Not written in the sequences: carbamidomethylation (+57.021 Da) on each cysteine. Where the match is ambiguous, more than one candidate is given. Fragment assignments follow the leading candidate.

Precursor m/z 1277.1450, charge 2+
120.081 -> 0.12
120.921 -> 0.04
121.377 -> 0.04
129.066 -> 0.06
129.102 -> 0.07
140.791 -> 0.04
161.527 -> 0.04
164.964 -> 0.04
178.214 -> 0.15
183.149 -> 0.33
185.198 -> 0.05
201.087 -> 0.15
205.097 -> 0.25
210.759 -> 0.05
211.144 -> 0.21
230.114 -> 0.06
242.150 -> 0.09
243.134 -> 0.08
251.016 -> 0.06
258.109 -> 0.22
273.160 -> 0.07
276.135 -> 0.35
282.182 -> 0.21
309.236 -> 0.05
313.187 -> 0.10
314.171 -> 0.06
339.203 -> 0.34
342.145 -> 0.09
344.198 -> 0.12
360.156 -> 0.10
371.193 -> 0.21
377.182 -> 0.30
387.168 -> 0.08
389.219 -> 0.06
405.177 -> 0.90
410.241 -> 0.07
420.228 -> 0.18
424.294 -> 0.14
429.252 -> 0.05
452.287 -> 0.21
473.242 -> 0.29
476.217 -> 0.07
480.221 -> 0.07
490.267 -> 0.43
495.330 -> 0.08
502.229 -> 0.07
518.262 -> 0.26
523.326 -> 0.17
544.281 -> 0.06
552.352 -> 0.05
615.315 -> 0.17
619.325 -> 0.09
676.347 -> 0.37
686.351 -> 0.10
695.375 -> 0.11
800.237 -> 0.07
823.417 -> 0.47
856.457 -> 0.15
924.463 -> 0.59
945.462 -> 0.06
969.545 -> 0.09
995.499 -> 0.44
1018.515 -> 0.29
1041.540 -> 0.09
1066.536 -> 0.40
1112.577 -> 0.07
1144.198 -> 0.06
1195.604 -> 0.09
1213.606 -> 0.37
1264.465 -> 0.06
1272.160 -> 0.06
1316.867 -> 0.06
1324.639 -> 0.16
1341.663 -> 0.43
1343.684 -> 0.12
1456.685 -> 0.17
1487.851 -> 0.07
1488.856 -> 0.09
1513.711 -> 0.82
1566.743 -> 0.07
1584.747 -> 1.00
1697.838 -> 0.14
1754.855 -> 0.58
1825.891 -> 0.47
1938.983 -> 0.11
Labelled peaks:
mz,ion
1584.747,y15
405.177,b4
1513.711,y14
924.463,y8
1754.855,y17
823.417,y7
1825.891,y18
995.499,y9
1341.663,y12
490.267,a5
1066.536,y10
1213.606,y11
676.347,y6
276.135,b3
339.203,internal PIAG
183.149,internal IP-CO
377.182,a4
1018.515,y20^2+
518.262,b5
205.097,b2
258.109,internal GAE
282.182,internal PIA
211.144,internal IP
371.193,internal GAEI
452.287,internal PIAGI
420.228,y3
615.315,b6
1456.685,y13
523.326,internal PIAGIA
1324.639,y12-NH3
201.087,internal AE
856.457,b9
1697.838,y16
120.081,F immonium
1938.983,y19
313.187,internal AGIA
1195.604,y11-H2O
619.325,y5
969.545,b10
242.150,internal IAG
243.134,internal EI
387.168,b4-H2O
1566.743,y15-H2O
129.102,y1-H2O
314.171,internal AEI
129.066,internal GA
Candidates, best first:
- FGAEIPIAGIAGDQFAATFGQACLK, 99%
Chemical formula: C116H177N29O34S; Precursor error: +0.8 ppm; Intensity explained: 81%; Neutral mass: 2552.275 Da; Order not fixed by the main ion series: F1-G2, Q21-A22, C23-K25

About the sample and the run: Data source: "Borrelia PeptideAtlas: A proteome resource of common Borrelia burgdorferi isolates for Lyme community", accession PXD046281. The origin of the sample is Borreliella burgdorferi. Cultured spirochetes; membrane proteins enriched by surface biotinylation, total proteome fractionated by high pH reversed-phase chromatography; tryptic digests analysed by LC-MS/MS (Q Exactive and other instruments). Sample details: run type: fraction series; strain: B31-5A4; extract: total proteome, high pH reversed-phase fractionation; fraction: fraction 10.